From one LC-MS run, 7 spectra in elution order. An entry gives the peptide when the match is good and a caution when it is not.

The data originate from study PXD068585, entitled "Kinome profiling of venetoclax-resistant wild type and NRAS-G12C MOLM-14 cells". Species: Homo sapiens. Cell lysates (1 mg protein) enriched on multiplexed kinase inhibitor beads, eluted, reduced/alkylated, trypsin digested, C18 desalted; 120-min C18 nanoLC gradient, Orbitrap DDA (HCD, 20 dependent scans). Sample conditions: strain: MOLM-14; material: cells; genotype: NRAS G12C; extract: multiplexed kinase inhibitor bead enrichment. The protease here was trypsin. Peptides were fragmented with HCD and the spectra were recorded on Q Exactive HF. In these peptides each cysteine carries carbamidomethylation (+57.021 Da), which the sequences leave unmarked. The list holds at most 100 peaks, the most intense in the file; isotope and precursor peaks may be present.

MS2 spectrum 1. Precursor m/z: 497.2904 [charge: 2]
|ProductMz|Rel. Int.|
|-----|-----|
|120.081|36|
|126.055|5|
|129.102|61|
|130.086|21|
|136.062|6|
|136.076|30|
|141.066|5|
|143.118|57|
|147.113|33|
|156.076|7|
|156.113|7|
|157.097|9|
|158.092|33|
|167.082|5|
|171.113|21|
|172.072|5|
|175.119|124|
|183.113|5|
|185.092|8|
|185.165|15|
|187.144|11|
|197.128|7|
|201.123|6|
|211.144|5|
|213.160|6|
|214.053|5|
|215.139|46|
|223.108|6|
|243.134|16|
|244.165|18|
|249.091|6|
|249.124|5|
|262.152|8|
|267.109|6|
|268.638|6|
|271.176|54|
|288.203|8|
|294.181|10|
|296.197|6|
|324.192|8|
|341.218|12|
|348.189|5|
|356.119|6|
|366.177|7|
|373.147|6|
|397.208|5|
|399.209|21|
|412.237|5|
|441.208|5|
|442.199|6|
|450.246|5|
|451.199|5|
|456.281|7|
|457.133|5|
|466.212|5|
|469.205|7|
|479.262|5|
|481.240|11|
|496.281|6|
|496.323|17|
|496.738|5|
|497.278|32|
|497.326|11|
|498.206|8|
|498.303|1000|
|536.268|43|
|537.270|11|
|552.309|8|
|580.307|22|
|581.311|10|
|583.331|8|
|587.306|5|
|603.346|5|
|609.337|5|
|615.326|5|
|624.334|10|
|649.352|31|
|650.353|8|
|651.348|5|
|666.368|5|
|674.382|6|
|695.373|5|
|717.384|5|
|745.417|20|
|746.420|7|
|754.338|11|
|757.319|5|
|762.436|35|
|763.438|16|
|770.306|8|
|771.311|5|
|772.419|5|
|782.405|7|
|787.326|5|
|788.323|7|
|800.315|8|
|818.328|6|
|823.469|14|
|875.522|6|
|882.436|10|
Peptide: AVTLEHVPK (0.75)
Ion assignments:
  129.102 y(1)-H2O
  130.086 y(1)-NH3
  143.118 a(2)
  147.113 y(1)
  171.113 b(2)
  244.165 y(2)
  412.237 y(7)++
  609.337 y(5)
  651.348 b(6)
  823.469 y(7)

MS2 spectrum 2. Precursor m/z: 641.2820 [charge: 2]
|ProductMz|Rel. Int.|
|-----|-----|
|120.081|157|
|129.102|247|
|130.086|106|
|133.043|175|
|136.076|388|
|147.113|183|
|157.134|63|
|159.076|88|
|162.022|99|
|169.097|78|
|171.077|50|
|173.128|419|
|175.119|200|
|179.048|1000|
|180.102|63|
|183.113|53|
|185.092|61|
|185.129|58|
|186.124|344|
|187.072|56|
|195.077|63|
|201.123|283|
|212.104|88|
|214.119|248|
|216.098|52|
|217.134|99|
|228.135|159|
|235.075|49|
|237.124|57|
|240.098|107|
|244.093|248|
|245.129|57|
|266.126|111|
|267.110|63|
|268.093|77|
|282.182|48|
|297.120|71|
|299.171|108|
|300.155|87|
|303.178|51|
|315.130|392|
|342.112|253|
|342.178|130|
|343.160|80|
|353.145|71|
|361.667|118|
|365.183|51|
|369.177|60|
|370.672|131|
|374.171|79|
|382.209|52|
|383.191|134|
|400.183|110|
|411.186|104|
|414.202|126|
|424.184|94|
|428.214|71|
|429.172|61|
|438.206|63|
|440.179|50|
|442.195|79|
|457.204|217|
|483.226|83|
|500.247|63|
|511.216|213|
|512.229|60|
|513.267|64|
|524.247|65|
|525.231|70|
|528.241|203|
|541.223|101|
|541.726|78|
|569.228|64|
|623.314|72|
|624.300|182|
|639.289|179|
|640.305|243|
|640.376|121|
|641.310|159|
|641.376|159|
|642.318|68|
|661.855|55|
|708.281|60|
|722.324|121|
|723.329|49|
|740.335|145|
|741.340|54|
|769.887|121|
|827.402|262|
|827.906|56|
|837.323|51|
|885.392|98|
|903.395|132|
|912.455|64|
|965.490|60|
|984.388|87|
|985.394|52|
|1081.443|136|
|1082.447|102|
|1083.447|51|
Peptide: ISPFEHQTYC (0.99)
Modifications: only the fixed ones
Theoretical neutral mass: 1280.5496 Da
Share of listed intensity explained: 31%
Order not fixed by the main ion series: I1-S2, H6-T8
Ion assignments:
  120.081 immonium F
  133.043 immonium C(cam)
  136.076 immonium Y
  173.128 a(2)
  179.048 y(1)
  183.113 b(2)-H2O
  201.123 b(2)
  342.112 y(2)
  374.171 internal PFE
  541.223 y(8)++
  541.726 y(8)++ isotope
  639.289 internal PFEHQ
  708.281 y(5)
  740.335 internal PFEHQT
  741.340 internal PFEHQT isotope
  837.323 y(6)
  984.388 y(7)
  985.394 y(7) isotope
  1081.443 y(8)
  1082.447 y(8) isotope
  1083.447 y(8) 2nd isotope

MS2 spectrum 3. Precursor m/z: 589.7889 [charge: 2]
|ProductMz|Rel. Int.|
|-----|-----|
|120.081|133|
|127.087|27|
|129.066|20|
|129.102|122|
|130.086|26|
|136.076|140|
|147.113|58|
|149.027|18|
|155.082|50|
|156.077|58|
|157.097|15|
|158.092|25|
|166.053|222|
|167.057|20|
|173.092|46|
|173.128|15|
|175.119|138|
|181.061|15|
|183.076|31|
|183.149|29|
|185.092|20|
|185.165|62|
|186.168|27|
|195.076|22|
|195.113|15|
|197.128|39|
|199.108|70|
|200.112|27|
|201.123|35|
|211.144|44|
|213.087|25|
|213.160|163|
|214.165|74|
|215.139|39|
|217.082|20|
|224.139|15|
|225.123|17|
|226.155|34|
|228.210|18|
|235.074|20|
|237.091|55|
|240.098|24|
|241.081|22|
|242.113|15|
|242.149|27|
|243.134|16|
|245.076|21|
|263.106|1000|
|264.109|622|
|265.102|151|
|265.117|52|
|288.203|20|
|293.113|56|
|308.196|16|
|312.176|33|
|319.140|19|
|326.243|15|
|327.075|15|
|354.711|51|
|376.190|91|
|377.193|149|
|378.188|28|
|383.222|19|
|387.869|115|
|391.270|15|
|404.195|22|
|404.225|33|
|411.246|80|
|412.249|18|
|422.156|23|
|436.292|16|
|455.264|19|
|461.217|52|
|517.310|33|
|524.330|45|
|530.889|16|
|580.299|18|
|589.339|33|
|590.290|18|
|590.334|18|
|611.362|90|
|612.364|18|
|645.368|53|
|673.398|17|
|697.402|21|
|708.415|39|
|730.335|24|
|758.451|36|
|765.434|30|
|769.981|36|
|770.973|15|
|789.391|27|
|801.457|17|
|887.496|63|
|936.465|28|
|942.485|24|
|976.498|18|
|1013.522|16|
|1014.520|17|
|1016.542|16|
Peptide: KPPLFNMNAM[Oxidation] (0.75)
Ion assignments:
  120.081 immonium F
  166.053 y(1)
  167.057 y(1) isotope
  173.092 y(2)-CH4SO
  226.155 b(2)
  237.091 y(2)
  436.292 b(4)
  697.402 b(6)
  942.485 b(8)
  1013.522 b(9)
  1014.520 b(9) isotope

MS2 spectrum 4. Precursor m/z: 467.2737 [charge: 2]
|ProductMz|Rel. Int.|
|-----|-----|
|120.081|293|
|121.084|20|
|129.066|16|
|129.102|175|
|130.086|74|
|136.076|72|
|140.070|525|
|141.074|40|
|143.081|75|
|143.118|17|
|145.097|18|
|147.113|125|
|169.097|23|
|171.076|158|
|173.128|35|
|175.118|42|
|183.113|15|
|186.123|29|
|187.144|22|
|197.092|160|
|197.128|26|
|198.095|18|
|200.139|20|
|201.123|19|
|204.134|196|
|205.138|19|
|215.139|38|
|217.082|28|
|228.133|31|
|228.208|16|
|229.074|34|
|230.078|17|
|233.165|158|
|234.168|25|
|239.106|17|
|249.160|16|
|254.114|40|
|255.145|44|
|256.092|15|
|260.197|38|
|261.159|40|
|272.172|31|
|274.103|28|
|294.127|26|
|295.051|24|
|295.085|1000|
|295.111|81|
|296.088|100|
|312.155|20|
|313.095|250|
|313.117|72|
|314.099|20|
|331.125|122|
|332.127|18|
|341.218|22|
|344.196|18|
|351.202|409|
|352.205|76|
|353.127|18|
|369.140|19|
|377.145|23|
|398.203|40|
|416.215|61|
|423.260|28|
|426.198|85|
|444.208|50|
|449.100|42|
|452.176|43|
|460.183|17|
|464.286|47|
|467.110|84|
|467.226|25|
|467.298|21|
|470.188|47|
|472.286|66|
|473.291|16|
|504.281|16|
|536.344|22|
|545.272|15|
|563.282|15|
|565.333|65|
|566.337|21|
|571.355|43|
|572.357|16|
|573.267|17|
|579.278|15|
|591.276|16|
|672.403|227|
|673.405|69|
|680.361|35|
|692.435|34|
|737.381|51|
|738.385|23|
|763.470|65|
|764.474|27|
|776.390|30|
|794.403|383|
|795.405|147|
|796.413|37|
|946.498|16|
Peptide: [Acetyl]-QAGVIYLK (0.40)
Ion assignments:
  129.102 y(1)-H2O
  130.086 y(1)-NH3
  136.076 immonium Y
  143.081 a(1)
  147.113 y(1)
  171.076 b(1)
  260.197 y(2)
  398.203 b(4)
  423.260 y(3)
  536.344 y(4)
  692.435 y(6)
  763.470 y(7)
  764.474 y(7) isotope

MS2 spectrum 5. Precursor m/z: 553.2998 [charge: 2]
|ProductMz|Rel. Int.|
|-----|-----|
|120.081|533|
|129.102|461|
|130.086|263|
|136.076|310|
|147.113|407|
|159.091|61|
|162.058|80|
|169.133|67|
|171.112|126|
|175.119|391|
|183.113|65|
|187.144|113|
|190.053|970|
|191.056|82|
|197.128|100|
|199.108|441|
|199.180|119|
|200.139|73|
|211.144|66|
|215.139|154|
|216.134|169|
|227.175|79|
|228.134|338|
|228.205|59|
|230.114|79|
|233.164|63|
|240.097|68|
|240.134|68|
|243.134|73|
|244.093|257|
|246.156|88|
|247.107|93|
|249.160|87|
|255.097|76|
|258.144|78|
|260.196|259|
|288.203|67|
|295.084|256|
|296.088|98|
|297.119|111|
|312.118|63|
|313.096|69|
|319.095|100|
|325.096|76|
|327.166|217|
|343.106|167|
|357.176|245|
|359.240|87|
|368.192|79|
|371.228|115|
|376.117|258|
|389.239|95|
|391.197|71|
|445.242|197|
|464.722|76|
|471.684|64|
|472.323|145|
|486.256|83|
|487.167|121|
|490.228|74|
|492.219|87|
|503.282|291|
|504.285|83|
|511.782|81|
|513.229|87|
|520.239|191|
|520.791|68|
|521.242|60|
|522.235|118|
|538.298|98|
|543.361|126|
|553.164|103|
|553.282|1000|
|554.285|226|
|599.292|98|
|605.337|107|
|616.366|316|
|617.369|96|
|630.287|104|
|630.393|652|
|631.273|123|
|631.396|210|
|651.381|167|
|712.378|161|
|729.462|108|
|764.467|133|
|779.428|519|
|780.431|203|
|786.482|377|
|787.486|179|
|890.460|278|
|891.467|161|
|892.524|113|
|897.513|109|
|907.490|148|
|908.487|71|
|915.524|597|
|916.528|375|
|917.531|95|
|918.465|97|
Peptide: [Acetyl]-GVQYLNEIK (0.85)
Modifications: acetylation on the N-terminus
Theoretical neutral mass: 1104.5815 Da
Share of listed intensity explained: 32%
Order not fixed by the main ion series: G1-V2
Ion assignments:
  129.102 y(1)-H2O
  130.086 y(1)-NH3
  136.076 immonium Y
  147.113 y(1)
  171.112 a(2)
  199.108 b(2)
  260.196 y(2)
  327.166 b(3)
  357.176 internal LNE
  371.228 y(3)-H2O
  389.239 y(3)
  391.197 internal VQY
  445.242 y(7)-H2O++
  486.256 y(4)-NH3
  490.228 b(4)
  503.282 y(4)
  504.285 internal VQYL
  520.239 internal YLNE
  521.242 internal YLNE isotope
  616.366 y(5)
  617.369 y(5) isotope
  779.428 y(6)
  780.431 y(6) isotope
  890.460 y(7)-NH3
  891.467 y(7)-NH3 isotope
  907.490 y(7)
  908.487 y(7) isotope

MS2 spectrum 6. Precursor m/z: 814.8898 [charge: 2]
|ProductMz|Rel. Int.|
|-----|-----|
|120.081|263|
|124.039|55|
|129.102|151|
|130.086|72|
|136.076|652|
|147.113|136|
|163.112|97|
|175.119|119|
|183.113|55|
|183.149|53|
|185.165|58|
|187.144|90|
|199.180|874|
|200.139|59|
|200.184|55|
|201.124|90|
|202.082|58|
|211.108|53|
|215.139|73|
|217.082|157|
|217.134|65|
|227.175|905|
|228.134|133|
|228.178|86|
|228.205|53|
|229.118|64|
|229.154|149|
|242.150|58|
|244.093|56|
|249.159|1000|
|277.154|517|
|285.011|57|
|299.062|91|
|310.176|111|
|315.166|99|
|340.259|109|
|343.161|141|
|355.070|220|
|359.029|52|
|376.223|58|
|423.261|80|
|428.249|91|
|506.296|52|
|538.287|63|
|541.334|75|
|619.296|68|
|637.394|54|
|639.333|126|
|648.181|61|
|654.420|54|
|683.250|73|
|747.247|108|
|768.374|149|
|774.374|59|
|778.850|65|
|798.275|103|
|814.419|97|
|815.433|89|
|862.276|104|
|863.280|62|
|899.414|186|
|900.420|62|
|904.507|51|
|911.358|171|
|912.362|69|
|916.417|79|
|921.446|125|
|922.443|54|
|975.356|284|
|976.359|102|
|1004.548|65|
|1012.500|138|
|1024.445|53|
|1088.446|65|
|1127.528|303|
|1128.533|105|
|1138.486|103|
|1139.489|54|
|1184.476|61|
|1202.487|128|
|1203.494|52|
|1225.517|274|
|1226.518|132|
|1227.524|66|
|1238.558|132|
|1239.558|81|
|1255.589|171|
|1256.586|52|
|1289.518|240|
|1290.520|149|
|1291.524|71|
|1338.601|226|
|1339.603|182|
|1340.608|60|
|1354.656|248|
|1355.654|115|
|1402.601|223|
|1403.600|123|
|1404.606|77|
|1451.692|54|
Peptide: ILLSNILDVM[Oxidation]DEES, carrying a sodium ion in place of a proton (+21.982 Da) at an undetermined site (0.90)
Ion assignments:
  199.180 a(2)
  200.184 a(2) isotope
  217.082 y(2)-H2O
  227.175 b(2)
  228.178 b(2) isotope
  315.166 internal LSN
  340.259 b(3)
  428.249 internal LLSN
  541.334 b(5)
  637.394 b(6)-NH3
  648.181 y(5)
  654.420 b(6)
  683.250 y(6)-CH4SO
  747.247 y(6)
  798.275 y(7)-CH4SO
  862.276 y(7)
  863.280 y(7) isotope
  911.358 y(8)-CH4SO
  912.362 y(8)-CH4SO isotope
  975.356 y(8)
  976.359 y(8) isotope
  1024.445 y(9)-CH4SO
  1088.446 y(9)
  1138.486 y(10)-CH4SO
  1139.489 y(10)-CH4SO isotope
  1184.476 y(10)-H2O
  1202.487 y(10)
  1203.494 y(10) isotope
  1225.517 y(11)-CH4SO
  1226.518 y(11)-CH4SO isotope
  1227.524 y(11)-CH4SO 2nd isotope
  1289.518 y(11)
  1290.520 y(11) isotope
  1291.524 y(11) 2nd isotope
  1338.601 y(12)-CH4SO
  1339.603 y(12)-CH4SO isotope
  1340.608 y(12)-CH4SO 2nd isotope
  1402.601 y(12)
  1403.600 y(12) isotope
  1404.606 y(12) 2nd isotope
  1451.692 y(13)-CH4SO

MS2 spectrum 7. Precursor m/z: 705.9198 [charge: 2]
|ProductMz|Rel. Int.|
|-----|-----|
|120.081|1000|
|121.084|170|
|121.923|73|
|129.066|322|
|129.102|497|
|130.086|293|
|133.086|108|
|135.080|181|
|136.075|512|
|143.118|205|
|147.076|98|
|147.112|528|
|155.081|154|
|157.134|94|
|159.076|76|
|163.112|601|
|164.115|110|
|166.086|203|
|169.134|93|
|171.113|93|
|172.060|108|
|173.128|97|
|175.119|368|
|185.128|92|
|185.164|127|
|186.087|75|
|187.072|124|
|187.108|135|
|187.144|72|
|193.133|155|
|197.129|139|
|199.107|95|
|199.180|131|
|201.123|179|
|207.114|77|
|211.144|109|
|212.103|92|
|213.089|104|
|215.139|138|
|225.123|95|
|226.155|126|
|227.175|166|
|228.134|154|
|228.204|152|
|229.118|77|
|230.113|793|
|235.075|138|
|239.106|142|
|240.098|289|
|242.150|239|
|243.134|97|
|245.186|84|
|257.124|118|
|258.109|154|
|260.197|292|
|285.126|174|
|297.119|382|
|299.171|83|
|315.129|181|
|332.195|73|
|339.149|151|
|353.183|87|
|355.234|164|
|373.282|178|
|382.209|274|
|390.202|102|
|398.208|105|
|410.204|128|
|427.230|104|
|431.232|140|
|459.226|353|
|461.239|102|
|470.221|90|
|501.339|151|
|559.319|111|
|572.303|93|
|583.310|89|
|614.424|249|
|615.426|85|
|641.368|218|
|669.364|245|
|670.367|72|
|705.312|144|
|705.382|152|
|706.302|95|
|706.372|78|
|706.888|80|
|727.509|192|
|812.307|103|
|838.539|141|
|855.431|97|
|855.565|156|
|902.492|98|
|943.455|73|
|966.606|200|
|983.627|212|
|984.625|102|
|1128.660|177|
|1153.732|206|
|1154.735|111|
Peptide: EQGLQQILQLLK (0.99)
Modifications: none
Theoretical neutral mass: 1409.8242 Da
Share of listed intensity explained: 33%
Order not fixed by the main ion series: E1-Q2
Ion assignments:
  129.102 y(1)-H2O
  130.086 y(1)-NH3
  147.112 y(1)
  230.113 a(2)
  240.098 b(2)-H2O
  258.109 b(2)
  260.197 y(2)
  297.119 b(3)-H2O
  299.171 internal QGL
  315.129 b(3)
  355.234 internal QIL
  373.282 y(3)
  410.204 b(4)-H2O
  427.230 internal QGLQ
  501.339 y(4)
  614.424 y(5)
  615.426 y(5) isotope
  727.509 y(6)
  838.539 y(7)-NH3
  855.565 y(7)
  966.606 y(8)-NH3
  983.627 y(8)
  984.625 y(8) isotope
  1153.732 y(10)
  1154.735 y(10) isotope